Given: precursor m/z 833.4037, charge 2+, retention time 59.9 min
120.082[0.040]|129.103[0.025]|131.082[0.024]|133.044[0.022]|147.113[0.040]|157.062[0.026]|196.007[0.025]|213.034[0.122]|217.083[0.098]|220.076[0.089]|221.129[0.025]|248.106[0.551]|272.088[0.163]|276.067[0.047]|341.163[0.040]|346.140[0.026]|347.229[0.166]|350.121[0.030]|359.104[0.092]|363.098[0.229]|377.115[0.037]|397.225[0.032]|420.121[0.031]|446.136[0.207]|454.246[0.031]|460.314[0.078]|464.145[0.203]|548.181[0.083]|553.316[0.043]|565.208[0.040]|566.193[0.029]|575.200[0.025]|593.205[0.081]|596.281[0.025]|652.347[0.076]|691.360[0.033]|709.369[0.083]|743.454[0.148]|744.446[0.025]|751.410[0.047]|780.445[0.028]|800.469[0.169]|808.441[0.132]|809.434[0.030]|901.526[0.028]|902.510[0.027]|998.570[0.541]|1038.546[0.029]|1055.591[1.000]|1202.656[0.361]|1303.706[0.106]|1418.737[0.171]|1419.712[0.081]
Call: SC(+57.02)DTFGPTGPWLVTK (confident)
Modified residues: carbamidomethylation on C2 | Chemical formula: C75H112N18O23S | Theoretical neutral mass: 1664.7868 Da | Mass error: +3.6 ppm | Backbone bonds with an ion: 9 of 14 | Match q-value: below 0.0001 | Source protein: Fumarylacetoacetate hydrolase family protein (BruAb1_0239, Q57FD8) | Neutral mass: 1664.793 Da
Labelled peaks: 120.082 -> F immonium | 129.103 -> y1-H2O | 133.044 -> C(cam) immonium | 147.113 -> y1 | 217.083 -> int(DT) | 220.076 -> a2 | 276.067 -> int(C(+57.02)D) | 341.163 -> int(GPW) | 347.229 -> y3 | 359.104 -> int(C(+57.02)DT-H2O) | 363.098 -> b3 | 377.115 -> int(C(+57.02)DT) | 397.225 -> int(PWL) | 446.136 -> b4-H2O | 454.246 -> int(GPWL) | 460.314 -> y4 | 464.145 -> b4 | 593.205 -> b5-H2O | 652.347 -> int(PTGPWL) | 800.469 -> y7 | 998.570 -> y9 | 1055.591 -> y10 | 1202.656 -> y11 | 1303.706 -> y12 | 1418.737 -> y13

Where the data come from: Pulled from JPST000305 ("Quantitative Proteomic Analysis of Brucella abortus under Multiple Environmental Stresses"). The sample material stems from Brucella abortus. Enzyme: trypsin. Recorded on Q Exactive.